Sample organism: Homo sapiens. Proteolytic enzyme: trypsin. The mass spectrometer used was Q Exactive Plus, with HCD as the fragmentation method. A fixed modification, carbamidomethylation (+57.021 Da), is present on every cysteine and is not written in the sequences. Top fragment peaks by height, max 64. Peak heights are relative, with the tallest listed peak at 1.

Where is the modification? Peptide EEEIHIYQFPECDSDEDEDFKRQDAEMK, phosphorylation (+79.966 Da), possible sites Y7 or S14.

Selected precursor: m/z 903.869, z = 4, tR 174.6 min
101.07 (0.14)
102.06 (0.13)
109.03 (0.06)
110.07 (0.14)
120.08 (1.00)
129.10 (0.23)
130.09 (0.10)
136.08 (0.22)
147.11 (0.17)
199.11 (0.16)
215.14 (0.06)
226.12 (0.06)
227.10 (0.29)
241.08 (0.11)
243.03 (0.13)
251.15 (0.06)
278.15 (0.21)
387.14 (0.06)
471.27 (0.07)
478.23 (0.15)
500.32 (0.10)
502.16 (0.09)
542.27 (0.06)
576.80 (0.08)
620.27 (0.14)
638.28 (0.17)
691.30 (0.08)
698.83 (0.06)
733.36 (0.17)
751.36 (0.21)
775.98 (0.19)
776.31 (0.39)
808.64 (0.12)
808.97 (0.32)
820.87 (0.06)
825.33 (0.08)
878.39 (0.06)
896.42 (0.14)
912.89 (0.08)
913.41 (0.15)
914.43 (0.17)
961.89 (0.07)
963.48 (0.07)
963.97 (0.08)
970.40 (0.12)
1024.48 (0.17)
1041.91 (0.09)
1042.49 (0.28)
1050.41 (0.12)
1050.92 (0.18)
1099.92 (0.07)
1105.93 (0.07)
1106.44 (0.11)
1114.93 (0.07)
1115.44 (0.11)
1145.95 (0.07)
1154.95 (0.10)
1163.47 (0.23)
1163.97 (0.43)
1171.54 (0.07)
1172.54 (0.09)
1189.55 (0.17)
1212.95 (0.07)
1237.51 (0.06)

The ion evidence from b7 at 914.43, b8 at 1042.49 and b9 at 1189.55 matches a modified S14 and not a modification on Y7. Site: S14. Peptide: EEEIHIYQFPECDS[Phospho]DEDEDFKRQDAEMK.

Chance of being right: 0.99
Peak labels: 147.11 y1, 278.15 y2, 478.23 y4, 576.80 y9(2+), 698.83 y11(2+), 820.87 y13(2+), 878.39 y14(2+), 961.89 y15(2+), 808.64 y19(3+), 638.28 b5, 751.36 b6, 914.43 b7, 1042.49 b8, 1189.55 b9, 129.10 y1-18, 130.09 y1-17, 912.89 y15-98(2+), 970.40 y16-98(2+), 1114.93 y18-98(2+), 1163.47 y19-98(2+), 241.08 b2-18, 620.27 b5-18, 733.36 b6-18, 896.42 b7-18, 1024.48 b8-18, 1171.54 b9-18, 1172.54 b9-17, 102.06 a1, 199.11 int(PE-28), 227.10 int(PE), 251.15 int(IH), 387.14 int(PEC), 502.16 int(PECD), 542.27 int(HIYQ), 101.07 imm. Q, 110.07 imm. H, 120.08 imm. F, 136.08 imm. Y, 808.97 y19(3+) 13C, 1115.44 y18-98(2+) 13C, 1163.97 y19-98(2+) 13C